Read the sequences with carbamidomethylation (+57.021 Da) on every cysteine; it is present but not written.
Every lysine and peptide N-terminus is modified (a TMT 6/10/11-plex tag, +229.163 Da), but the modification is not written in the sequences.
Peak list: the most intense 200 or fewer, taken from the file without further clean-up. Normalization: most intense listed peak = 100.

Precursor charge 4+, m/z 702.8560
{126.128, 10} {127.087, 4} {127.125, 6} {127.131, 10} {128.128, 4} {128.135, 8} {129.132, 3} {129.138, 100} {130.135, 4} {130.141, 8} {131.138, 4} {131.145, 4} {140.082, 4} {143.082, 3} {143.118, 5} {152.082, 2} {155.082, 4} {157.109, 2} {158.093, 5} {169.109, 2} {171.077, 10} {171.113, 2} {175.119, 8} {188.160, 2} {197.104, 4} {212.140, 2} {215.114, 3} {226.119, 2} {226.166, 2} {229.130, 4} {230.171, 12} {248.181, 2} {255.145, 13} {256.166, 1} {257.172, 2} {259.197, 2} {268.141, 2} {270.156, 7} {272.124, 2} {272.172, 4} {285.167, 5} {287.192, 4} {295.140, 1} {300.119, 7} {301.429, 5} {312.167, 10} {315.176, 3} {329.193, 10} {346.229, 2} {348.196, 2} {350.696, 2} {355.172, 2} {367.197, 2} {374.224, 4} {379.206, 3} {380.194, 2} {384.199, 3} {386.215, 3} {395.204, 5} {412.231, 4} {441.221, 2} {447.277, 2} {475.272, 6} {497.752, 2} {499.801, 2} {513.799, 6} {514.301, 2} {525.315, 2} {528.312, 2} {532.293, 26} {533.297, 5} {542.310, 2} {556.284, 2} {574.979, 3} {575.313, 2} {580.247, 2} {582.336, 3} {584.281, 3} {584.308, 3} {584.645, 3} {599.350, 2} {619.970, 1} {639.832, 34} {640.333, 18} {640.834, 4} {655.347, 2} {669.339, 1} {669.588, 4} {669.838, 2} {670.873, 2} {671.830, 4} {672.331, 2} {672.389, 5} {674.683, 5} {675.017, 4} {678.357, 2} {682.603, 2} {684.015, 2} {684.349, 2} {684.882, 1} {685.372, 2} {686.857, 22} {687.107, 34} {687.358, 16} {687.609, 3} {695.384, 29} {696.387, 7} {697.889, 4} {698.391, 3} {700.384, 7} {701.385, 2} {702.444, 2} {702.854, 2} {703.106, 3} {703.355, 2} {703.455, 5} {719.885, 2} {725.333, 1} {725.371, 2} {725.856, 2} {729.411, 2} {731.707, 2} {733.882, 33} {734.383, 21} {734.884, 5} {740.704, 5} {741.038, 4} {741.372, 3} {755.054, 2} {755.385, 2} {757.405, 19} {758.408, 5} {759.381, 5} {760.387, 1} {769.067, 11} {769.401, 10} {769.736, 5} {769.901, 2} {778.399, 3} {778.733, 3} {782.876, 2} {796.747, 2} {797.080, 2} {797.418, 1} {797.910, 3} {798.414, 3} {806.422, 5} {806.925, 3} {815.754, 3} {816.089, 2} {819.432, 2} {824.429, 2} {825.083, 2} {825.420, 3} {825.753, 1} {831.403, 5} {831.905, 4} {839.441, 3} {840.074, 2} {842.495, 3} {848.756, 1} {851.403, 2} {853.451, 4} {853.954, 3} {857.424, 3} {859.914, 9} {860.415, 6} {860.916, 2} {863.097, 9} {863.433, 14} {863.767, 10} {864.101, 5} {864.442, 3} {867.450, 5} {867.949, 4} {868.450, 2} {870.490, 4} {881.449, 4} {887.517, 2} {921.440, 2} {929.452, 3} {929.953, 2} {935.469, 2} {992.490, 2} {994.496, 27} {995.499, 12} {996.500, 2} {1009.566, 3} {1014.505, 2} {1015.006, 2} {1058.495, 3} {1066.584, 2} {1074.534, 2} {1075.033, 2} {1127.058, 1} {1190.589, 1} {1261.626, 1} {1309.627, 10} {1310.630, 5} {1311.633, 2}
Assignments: y1 +R at 175.119; y2 +P at 272.172; y3 +G at 329.193; y7 at 759.381; y7^2 at 380.194; y10 +P(+15.99)GE at 1058.495; y13^2 +AGR at 671.830; b1 +G at 287.192; b2 +S at 374.224; b3 +T at 475.272; b4 +G at 532.293; b6 +PA at 700.384; b7 +G at 757.405; b8 +I at 870.490; b9^2 +R at 513.799; b10^2 +G at 542.310; b14^2 at 733.882; b16^2 +AG at 797.910; b17^3 +R at 584.308; b20^3 +P(+15.99)GE at 684.015; b22^3 +P(+15.99)G at 740.704; b23^3 +L at 778.399; y1-H2O at 157.109; y1-NH3 at 158.093; y2-NH3 at 255.145; y3-NH3 at 312.167; y4-CH4SO at 412.231; y5-CH4SO at 525.315; y6-CH4SO at 582.336; y7-CH4SO at 695.384; y7-CH4SO^2 at 348.196; y8-CH4SO at 824.429; y9-CH4SO at 881.449; y10-CH4SO at 994.496; y13-CH4SO^2 at 639.832; b9-NH3 at 1009.566; b10-NH3 at 1066.584; b14-NH3^2 at 725.371; b17-NH3^2 at 867.450; a1 at 259.197; a2 at 346.229; a3 at 447.277; a6 at 672.389; a7 at 729.411; a8 at 842.495; precursor-CH4SO^4 at 686.857; precursor^4 at 702.854; int. GPA at 226.119; int. AGR at 285.167; int. P(+15.99)GE at 300.119; int. GRP(+15.99)G at 384.199; whole tag at 230.171; reporter at 126.128; reporter at 127.125; reporter at 127.131; reporter at 128.128; reporter at 128.135; reporter at 129.132; reporter at 129.138; reporter at 130.135; reporter at 130.141; reporter at 131.138; reporter at 131.145; b9^2 13C at 514.301; b4 13C at 533.297; b17^3 13C at 584.645; y13-CH4SO^2 13C at 640.333; y13-CH4SO^2 13C2 at 640.834; y13^2 13C at 672.331; b20^3 13C at 684.349; precursor-CH4SO^4 13C at 687.107; precursor-CH4SO^4 13C2 at 687.358; precursor-CH4SO^4 13C3 at 687.609; y7-CH4SO 13C at 696.387; b6 13C at 701.385; precursor^4 13C at 703.106; precursor^4 13C2 at 703.355; b14^2 13C at 734.383; b14^2 13C2 at 734.884; b22^3 13C at 741.038; b22^3 13C2 at 741.372; b7 13C at 758.408; y7 13C at 760.387; b23^3 13C at 778.733; b16^2 13C at 798.414; b17-NH3^2 13C at 867.949; b17-NH3^2 13C2 at 868.450; y10-CH4SO 13C at 995.499; y10-CH4SO 13C2 at 996.500
Peptide call: GSTGPAGIRGPNGDAGRP(+15.99)GEP(+15.99)GLM(+15.99)GPR
Assignment confidence: 0.70
Measured neutral mass: 2807.395 Da

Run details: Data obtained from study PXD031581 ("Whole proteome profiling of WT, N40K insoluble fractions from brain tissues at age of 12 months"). The sample is from Mus musculus. The sample: run type: fraction series; material: hippocampus; time: 12 months of age; extract: RIPA-insoluble fraction (8 M urea, 2% SDS); tmt mix: wild type and N40K transgenic; fraction: 35. Protein cleavage by trypsin. Instrument: Q Exactive HF, HCD.